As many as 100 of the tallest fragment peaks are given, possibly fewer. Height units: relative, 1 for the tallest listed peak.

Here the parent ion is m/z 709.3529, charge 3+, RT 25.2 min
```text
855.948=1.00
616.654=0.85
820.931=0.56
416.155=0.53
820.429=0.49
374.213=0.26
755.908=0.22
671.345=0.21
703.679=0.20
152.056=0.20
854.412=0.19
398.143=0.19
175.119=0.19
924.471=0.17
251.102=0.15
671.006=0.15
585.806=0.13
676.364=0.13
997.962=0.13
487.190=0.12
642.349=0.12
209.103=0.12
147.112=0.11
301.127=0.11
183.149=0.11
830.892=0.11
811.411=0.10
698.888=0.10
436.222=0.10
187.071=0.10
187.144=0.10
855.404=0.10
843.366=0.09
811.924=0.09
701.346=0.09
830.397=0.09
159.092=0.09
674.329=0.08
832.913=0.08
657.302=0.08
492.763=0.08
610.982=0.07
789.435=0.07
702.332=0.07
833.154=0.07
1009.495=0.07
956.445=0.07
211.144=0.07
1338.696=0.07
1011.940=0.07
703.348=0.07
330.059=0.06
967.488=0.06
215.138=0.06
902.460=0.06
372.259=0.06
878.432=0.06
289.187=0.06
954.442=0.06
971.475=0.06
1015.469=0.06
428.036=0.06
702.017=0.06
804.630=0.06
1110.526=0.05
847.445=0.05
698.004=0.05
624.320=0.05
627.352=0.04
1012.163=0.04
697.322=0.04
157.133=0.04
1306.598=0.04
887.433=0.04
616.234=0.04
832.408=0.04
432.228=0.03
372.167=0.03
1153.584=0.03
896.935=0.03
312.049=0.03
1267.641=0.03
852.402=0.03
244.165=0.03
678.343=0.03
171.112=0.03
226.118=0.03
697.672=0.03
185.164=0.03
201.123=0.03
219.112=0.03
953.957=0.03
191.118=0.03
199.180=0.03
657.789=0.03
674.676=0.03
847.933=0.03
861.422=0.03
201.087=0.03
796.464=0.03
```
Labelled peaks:
y1 +R: 175.119
y4 +GAA: 374.213
y8²⁺: 436.222
y9²⁺ +L: 492.763
y10²⁺ +W: 585.806
y11²⁺ +I: 642.349
y12²⁺ +L: 698.888
y13²⁺ +N: 755.908
y14²⁺ +E: 820.429
y15²⁺ +A: 855.948
y16²⁺ +H: 924.471
y16³⁺: 616.654
y17³⁺ +Y: 671.006
b3 +DYH: 416.155
b4 +A: 487.190
b5 +E: 616.234
b7 +NL: 843.366
b8 +I: 956.445
y8-NH3: 854.412
y9-NH3: 967.488
y10-NH3: 1153.584
y14-NH3²⁺: 811.924
y15-NH3²⁺: 847.445
b3-H2O: 398.143
a2: 251.102
parent-H2O³⁺: 703.348
parent-NH3³⁺: 703.679
internal-LP-CO: 183.149
internal-AE: 201.087
internal-HA: 209.103
internal-LP: 211.144
internal-YH: 301.127
internal-YHA: 372.167
imm. W: 159.092
y17³⁺ 13C: 671.345
y14²⁺ 13C: 820.931
Possible sequences:
- DYHAENLIWLPERDGAAR	confident, 99%
Calculated mass: 2125.0341 Da; Precursor error: +1.3 ppm; Intensity explained: 65%; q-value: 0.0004; Protein: N-acetylmuramate/N-acetylglucosamine kinase (amgK, Q9A2M2); Location: 225-242; Organism: Caulobacter vibrioides; Measured neutral mass: 2125.037 Da

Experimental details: Organism of origin: Caulobacter vibrioides NA1000. Recorded for this sample: strain: NA1000; material: cells; genotype: wild type; time: exponential phase; medium: PYE; extract: SCX fraction, IMAC phosphopeptide enrichment. The digest was prepared with trypsin. Fragmentation was carried out by HCD, with Q Exactive as the instrument.